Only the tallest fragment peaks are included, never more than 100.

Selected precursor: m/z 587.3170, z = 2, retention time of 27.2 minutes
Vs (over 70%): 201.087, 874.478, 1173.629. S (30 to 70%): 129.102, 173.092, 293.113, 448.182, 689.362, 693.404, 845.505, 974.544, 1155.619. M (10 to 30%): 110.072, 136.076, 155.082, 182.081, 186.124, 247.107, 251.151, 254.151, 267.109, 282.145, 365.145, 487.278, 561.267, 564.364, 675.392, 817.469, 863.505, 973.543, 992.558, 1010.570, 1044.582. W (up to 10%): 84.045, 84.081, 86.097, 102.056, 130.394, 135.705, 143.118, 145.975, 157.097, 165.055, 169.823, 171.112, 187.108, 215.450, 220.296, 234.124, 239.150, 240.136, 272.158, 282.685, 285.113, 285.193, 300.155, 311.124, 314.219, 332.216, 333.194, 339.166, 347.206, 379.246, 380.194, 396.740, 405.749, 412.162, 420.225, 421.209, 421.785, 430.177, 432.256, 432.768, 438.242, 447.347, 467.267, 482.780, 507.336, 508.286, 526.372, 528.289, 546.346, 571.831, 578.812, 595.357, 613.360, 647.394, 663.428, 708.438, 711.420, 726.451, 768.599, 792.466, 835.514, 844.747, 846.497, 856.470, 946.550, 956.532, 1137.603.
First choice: EAVGKKLHEY (very high)
PTMs: none; Formula: C53H84N14O16; Calculated mass: 1172.6190 Da; Precursor mass error: +0.4 ppm; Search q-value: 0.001; Precursor neutral mass: 1172.619 Da; Residues whose order the peaks leave open: G4-K5
Fragment matches: y1 182.081; y2 311.124; y3 448.182; y4 561.267; y5 689.362; y7 874.478; y8 973.543; y8 2+ 487.278; y9 1044.582; b2 201.087; b3 300.155; b7 726.451; b8 863.505; b8 2+ 432.256; b9 992.558; y2-H2O 293.113; y3-H2O 430.177; y7-H2O 856.470; b3-H2O 282.145; b4-H2O 339.166; b6-H2O 595.357; b7-H2O 708.438; b8-H2O 845.505; b9-H2O 974.544; a1 102.056; a2 173.092; a3 272.158; a8 835.514; prec 1173.629; internal VG-CO 129.102; internal AV-CO 143.118; internal VG 157.097; internal AV 171.112; internal GK 186.124; internal LH 251.151; internal HE 267.109; internal VGK 285.193; internal GKK 314.219; internal KLH 379.246; internal LHE 380.194; internal KLHE 508.286; Imm-E-H2O 84.045; Imm-K-NH3 84.081; Imm-L/I 86.097; Imm-H 110.072; Imm-Y 136.076

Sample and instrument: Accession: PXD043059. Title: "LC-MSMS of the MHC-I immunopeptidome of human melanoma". Origin (species): Homo sapiens. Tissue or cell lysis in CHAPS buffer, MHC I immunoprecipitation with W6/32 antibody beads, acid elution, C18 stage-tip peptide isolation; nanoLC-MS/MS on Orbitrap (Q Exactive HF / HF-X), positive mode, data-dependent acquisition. The sample: extract: MHC class I immunoprecipitated peptides. No protease step here; the peptides were measured undigested.